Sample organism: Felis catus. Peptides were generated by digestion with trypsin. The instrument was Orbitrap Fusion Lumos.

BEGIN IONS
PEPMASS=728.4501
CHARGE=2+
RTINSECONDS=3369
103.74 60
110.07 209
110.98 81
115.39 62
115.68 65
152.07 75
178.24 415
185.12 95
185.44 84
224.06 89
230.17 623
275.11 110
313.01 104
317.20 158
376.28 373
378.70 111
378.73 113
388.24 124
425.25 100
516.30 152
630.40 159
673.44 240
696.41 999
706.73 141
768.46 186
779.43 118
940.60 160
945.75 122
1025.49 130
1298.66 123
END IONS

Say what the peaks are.
y1 +K(tmt) = 376.28; y4 +PLS = 673.44; y7 +PGI = 940.60; b1 +(tmt)-S = 317.20; b2 +A = 388.24; b3 +Q = 516.30; tag ion = 230.17

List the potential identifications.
{"(tmt)-SAQPGIPLSK(tmt)": "99%"}

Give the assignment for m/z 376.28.
m/z 376.28, ion y1, the last residue (K), charge 1+.

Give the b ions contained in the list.
b1, b2 and b3.

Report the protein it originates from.
ArfGAP with SH3 domain, ankyrin repeat and PH domain 2 (ASAP2, A0ABI7VQ32), residues 869 to 878.

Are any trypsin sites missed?
Missed sites: 0.